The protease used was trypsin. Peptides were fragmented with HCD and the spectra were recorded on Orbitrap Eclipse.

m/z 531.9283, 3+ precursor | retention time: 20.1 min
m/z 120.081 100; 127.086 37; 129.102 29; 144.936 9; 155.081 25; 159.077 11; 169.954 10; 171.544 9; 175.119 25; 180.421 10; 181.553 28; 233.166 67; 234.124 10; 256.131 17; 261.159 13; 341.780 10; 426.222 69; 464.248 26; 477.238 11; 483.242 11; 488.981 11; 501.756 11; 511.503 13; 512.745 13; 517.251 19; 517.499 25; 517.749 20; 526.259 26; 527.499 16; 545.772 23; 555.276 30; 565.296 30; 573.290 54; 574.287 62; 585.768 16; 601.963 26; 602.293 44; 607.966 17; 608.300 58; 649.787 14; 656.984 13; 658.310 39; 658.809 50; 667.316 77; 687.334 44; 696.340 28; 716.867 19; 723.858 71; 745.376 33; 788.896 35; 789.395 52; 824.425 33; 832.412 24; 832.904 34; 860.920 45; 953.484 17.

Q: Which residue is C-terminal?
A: The residue is arginine (R).

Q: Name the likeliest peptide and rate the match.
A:
1) FLENHEKMTSTTR (0.99)

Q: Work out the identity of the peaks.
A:
y1: 175.119
y4: 464.248
y5: 565.296
y6: 696.340
y7: 824.425
y8: 953.484
y8++: 477.238
y9++: 545.772
y11++: 667.316
y12++: 723.858
b2: 261.159
y11-H2O++: 658.310
y11-NH3++: 658.809
a2: 233.166
precursor-NH3+++: 526.259
immonium F: 120.081

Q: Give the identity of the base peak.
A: m/z 120.081 is assigned as immonium F, that is, the immonium ion of phenylalanine.

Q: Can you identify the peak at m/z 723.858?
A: That peak, m/z 723.858, is y12++: the last 12 residues (LENHEKMTSTTR), charge 2+.